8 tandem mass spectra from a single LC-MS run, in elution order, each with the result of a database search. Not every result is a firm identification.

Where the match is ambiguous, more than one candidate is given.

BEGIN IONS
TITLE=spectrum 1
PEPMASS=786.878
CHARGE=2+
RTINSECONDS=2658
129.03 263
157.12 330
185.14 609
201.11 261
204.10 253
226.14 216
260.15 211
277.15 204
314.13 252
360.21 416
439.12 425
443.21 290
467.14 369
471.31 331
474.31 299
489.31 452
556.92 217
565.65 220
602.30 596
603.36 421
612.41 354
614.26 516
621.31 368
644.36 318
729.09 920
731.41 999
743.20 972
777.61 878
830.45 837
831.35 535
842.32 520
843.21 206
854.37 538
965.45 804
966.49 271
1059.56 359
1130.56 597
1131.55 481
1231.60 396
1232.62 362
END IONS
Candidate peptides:
1. IAEEFEVELERGK plus an aluminium ion in place of three protons (+23.958 Da), site not determined [90%]
Precursor neutral mass: 1571.741 Da
Explained peaks: 204.10 -> y2 | 360.21 -> y3 | 489.31 -> y4 | 602.30 -> y5 | 731.41 -> y6 | 830.45 -> y7 | 1130.56 -> y9 | 565.65 -> y9++ | 185.14 -> b2 | 314.13 -> b3 | 443.21 -> b4 | 743.20 -> b6 | 842.32 -> b7 | 129.03 -> y1-H2O | 556.92 -> y9-H2O++ | 157.12 -> a2 | 777.61 -> precursor-H2O++ | 831.35 -> y7 M+1 | 843.21 -> b7 M+1 | 1131.55 -> y9 M+1

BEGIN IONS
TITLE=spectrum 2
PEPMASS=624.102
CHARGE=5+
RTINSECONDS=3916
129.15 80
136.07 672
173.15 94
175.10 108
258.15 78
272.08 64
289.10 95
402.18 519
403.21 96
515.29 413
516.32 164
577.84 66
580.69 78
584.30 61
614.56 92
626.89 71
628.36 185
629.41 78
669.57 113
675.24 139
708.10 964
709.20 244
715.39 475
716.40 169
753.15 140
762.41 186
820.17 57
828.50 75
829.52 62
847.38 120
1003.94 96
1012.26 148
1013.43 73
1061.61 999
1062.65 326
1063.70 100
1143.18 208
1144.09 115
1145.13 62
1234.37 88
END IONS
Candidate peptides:
1. VGTRCCTKPESERMPCTEDYLSLILNR as its M+2 isotope [90%]
Modifications: none | Precursor neutral mass: 3115.474 Da (M+2 peak)
Explained peaks: 175.10 -> y1 | 289.10 -> y2 | 402.18 -> y3 | 515.29 -> y4 | 628.36 -> y5 | 715.39 -> y6 | 828.50 -> y7 | 272.08 -> y2-NH3 | 129.15 -> a2 | 136.07 -> imm Y | 403.21 -> y3 M+1 | 516.32 -> y4 M+1 | 629.41 -> y5 M+1 | 716.40 -> y6 M+1

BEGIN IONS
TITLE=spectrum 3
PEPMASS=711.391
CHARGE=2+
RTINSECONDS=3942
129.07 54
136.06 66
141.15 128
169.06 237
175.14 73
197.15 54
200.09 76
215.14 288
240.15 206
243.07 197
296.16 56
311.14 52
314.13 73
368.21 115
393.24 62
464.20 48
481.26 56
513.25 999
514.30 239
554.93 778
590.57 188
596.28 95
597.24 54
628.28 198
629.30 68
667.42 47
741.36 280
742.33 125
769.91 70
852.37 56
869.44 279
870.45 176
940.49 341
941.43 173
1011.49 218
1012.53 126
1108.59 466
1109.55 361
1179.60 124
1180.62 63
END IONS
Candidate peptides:
1. EIAPAAQLDPQLR [99%]
Modifications: none | Precursor neutral mass: 1420.767 Da
Explained peaks: 175.14 -> y1 | 513.25 -> y4 | 628.28 -> y5 | 741.36 -> y6 | 869.44 -> y7 | 940.49 -> y8 | 1011.49 -> y9 | 1108.59 -> y10 | 554.93 -> y10++ | 1179.60 -> y11 | 590.57 -> y11++ | 243.07 -> b2 | 314.13 -> b3 | 852.37 -> y7-NH3 | 296.16 -> b3-H2O | 393.24 -> b4-H2O | 464.20 -> b5-H2O | 215.14 -> a2 | 514.30 -> y4 M+1 | 629.30 -> y5 M+1 | 742.33 -> y6 M+1 | 870.45 -> y7 M+1 | 941.43 -> y8 M+1 | 1012.53 -> y9 M+1 | 1109.55 -> y10 M+1 | 1180.62 -> y11 M+1

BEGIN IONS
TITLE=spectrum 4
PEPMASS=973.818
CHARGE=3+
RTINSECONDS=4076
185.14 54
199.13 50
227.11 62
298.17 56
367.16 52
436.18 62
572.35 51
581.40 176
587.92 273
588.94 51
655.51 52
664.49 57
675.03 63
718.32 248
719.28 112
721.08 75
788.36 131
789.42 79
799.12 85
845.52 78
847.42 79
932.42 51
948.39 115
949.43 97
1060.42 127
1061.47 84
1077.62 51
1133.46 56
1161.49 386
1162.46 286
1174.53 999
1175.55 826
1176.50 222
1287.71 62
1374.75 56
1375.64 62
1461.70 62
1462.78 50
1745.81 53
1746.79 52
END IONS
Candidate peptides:
1. RN[Deamidated]SQTSLGSQTPSLSSLPETEPLTTMR [50%]
2. RNSQ[Deamidated]TSLGSQTPSLSSLPETEPLTTMR [40%]
Precursor neutral mass: 2918.432 Da
Explained peaks, taking the likeliest candidate: 718.32 -> y6 | 847.42 -> y7 | 948.39 -> y8 | 1077.62 -> y9 | 1174.53 -> y10 | 587.92 -> y10++ | 1287.71 -> y11 | 1374.75 -> y12 | 1461.70 -> y13 | 788.36 -> b7 | 845.52 -> b8 | 932.42 -> b9 | 1060.42 -> b10 | 1161.49 -> b11 | 581.40 -> b11++ | 1745.81 -> b17 | 664.49 -> b13-H2O++ | 1133.46 -> a11 | 719.28 -> y6 M+1 | 789.42 -> b7 M+1 | 1061.47 -> b10 M+1 | 1162.46 -> b11 M+1 | 1175.55 -> y10 M+1 | 1462.78 -> y13 M+1 | 1746.79 -> b17 M+1

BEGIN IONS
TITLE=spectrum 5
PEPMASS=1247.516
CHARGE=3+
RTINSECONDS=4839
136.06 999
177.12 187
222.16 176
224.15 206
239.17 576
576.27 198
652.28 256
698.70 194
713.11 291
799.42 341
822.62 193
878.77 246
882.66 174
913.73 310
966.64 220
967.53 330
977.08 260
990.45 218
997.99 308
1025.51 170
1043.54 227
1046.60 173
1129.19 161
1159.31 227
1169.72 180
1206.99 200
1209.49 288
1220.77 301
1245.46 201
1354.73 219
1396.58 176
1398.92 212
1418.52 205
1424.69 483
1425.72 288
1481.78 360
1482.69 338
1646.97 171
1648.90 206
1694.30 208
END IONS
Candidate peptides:
1. MSDWEEESDSSCSQVTARYSAPWVPPSQHYSR and a calcium ion in place of two protons (+37.947 Da), position not fixed by the fragments [35%]
Precursor neutral mass: 3739.526 Da
Explained peaks: 1424.69 -> y12 | 1398.92 -> y25++ | 1481.78 -> y26++ | 1129.19 -> b9-H2O | 713.11 -> y12++ or b12++ | 1159.31 -> y20++ or b20++ | 136.06 -> imm Y | 1425.72 -> y12 M+1

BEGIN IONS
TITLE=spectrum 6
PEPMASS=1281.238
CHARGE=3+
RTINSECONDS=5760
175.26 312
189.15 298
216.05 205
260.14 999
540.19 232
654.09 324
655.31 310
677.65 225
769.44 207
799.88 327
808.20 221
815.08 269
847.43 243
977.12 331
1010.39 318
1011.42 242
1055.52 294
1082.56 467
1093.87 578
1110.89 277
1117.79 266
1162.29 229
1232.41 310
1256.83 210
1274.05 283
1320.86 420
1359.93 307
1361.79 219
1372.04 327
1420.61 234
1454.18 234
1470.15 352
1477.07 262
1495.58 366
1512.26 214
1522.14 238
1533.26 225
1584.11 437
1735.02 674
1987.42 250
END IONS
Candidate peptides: unknown
Precursor neutral mass: 3840.692 Da

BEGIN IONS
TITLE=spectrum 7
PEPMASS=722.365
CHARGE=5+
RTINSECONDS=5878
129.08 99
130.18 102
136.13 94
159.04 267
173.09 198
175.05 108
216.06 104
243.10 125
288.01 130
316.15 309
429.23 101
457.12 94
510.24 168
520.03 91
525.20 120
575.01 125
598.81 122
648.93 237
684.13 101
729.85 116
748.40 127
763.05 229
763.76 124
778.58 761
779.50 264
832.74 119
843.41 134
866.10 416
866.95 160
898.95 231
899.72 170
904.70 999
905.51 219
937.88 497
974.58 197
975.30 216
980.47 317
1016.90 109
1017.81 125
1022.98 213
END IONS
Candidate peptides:
1. WELLQQVDTSTRTHN[Deamidated]LEPYFESFINNLRR [20%]
2. WELLQQ[Deamidated]VDTSTRTHNLEPYFESFINNLRR [15%]
3. WELLQQVDTSTRTHNLEPYFESFIN[Deamidated]NLRR [15%]
4. WELLQ[Deamidated]QVDTSTRTHNLEPYFESFINNLRR [15%]
Precursor neutral mass: 3606.789 Da
Explained peaks, taking the likeliest candidate: 175.05 -> y1 | 510.24 -> y8++ | 575.01 -> y9++ | 778.58 -> y12++ | 684.13 -> y16+++ | 832.74 -> y20+++ | 866.10 -> y21+++ | 904.70 -> y22+++ | 937.88 -> y23+++ | 980.47 -> y24+++ | 1022.98 -> y25+++ | 316.15 -> b2 | 429.23 -> b3 | 288.01 -> a2 | 729.85 -> y11++ or b12++ | 1017.81 -> b25+++ or b17-H2O++ | 136.13 -> imm Y

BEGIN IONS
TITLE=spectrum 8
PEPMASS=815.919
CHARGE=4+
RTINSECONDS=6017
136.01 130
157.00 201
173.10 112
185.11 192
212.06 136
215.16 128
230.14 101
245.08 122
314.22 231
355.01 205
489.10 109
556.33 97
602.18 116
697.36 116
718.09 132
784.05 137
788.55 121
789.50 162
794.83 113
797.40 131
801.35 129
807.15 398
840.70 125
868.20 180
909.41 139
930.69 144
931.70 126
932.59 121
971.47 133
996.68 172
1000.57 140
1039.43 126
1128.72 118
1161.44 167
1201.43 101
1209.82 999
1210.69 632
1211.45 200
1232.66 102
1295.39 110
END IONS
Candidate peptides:
1. ALELSGTAVPSELEQLWNEFKEQQKAEGK as its M+1 isotope [90%]
Modifications: none | Precursor neutral mass: 3259.647 Da (M+1 peak)
Explained peaks: 788.55 -> y7 | 868.20 -> y14++ | 996.68 -> y16++ | 1161.44 -> y19++ | 1209.82 -> y20++ | 807.15 -> y20+++ | 185.11 -> b2 | 314.22 -> b3 | 157.00 -> a2

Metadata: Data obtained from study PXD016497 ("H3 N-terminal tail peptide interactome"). The sample was obtained from Xenopus laevis. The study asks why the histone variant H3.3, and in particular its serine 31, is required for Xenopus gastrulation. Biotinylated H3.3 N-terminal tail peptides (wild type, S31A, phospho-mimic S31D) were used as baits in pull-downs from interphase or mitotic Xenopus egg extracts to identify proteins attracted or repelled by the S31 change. Conditions of this sample: material: egg extract; extract: biotinylated H3.3 N-terminal tail peptide pull-down, streptavidin beads. The sample was digested using trypsin. Instrument: Orbitrap Fusion, HCD. The fragment scans are low resolution (about ±0.5 m/z).